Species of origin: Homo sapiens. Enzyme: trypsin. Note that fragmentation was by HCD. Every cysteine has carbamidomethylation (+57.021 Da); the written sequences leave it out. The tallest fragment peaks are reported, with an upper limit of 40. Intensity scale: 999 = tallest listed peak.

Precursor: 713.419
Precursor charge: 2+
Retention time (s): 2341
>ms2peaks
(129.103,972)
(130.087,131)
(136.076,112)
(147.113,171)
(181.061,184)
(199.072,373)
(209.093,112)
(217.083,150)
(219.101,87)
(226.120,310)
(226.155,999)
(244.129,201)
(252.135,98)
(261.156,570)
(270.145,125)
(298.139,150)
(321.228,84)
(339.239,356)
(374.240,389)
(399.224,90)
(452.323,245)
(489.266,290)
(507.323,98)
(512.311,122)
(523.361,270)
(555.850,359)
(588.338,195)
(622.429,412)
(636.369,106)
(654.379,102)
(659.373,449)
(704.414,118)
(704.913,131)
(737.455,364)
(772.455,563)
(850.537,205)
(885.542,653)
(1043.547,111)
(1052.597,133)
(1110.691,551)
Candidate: (carb)-AAGAARIIAVDINK
Confidence: probable, 90%
Alternatives: none close
Intensity explained: 46%
Bonds covered: 8 of 13
Fragment annotation:
129.103	y1-H2O
130.087	y1-NH3
147.113	y1
244.129	y2-NH3
261.156	y2
374.240	y3
399.224	internal IAVD
489.266	y4
588.338	y5
654.379	b7
659.373	y6
704.414	prec-H2O++
704.913	prec-H2O++ iso1
772.455	y7
885.542	y8
1052.597	b11